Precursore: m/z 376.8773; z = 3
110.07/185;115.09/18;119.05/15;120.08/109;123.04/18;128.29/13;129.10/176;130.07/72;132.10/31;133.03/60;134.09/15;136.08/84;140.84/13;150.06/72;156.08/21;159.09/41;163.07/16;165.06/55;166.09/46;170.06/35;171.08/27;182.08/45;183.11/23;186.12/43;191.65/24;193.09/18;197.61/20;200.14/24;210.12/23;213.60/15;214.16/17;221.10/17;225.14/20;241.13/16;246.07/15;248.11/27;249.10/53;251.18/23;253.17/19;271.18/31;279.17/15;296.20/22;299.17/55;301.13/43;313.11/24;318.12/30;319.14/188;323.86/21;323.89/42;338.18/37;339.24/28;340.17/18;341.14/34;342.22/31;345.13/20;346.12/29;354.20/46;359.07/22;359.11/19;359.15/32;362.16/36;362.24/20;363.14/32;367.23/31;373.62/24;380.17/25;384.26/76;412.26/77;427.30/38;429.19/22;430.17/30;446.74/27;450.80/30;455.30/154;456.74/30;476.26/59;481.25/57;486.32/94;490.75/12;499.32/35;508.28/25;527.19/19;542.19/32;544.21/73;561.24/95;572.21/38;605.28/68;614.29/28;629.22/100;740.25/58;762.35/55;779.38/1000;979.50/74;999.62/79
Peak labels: imm H (110.07), imm Y (136.08), y1 (182.08), b2-NH3 (183.11), b2 (200.14), b3-H2O (253.17), b3 (271.18), y2-H2O (301.13), y2 (319.14), b4 (342.22), a5 (427.30), y3-H2O (429.19), y3-NH3 (430.17), b5 (455.30), y4-NH3 (544.21), y4 (561.24)
Likeliest peptide: AKAALLNQHY
Conf.: 0.99
Other possibilities: none
Modified residues: none
Monoisotopic mass: 1127.6087 Da
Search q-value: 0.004
Protein's organism: Homo sapiens
Observed mass: 1127.610 Da

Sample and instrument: The biological material was derived from Homo sapiens. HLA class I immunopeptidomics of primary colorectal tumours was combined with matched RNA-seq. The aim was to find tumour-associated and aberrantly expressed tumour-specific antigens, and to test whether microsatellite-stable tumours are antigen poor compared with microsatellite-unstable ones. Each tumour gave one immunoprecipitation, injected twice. The spectra come from peptides that were not subjected to protease digestion. Acquired on Orbitrap Ascend.